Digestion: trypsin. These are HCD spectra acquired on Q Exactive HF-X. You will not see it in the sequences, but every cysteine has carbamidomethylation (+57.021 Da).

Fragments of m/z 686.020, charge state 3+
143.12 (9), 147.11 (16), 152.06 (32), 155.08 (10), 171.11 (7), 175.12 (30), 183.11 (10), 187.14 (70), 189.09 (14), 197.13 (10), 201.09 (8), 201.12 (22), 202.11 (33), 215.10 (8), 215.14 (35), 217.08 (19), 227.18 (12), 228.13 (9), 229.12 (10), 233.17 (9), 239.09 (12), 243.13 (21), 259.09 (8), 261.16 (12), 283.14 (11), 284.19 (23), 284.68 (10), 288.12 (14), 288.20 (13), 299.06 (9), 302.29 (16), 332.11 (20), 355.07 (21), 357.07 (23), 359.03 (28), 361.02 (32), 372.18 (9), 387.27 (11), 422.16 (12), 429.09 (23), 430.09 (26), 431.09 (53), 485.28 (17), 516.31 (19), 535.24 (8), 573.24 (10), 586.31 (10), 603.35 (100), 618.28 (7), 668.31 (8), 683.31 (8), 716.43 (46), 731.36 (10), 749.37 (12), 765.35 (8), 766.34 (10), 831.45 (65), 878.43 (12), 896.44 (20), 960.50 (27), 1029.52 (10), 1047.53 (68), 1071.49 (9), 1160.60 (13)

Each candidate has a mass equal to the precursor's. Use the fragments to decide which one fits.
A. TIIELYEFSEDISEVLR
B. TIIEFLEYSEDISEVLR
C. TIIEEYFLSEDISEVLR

Choose C, TIIEEYFLSEDISEVLR. Ion matches (b and y): 10 for A, 10 for B and 14 for C.

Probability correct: 99%
Annotation:
mz,ion
175.12,y1
183.11,internal LS-H2O
187.14,a2
189.09,internal SE-CO
197.13,b2-H2O
201.12,internal LS
215.14,b2
217.08,internal SE
227.18,internal II
229.12,internal DI
233.17,internal FL-CO
243.13,internal IE
259.09,internal EE
261.16,internal FL
288.20,y2
332.11,internal SED
372.18,internal IEE
387.27,y3
422.16,internal EEY
516.31,y4
535.24,internal IEEY
586.31,b5
603.35,y5
716.43,y6
731.36,b6-H2O
749.37,b6
831.45,y7
878.43,b7-H2O
896.44,b7
960.50,y8
1029.52,y9-H2O
1047.53,y9
1160.60,y10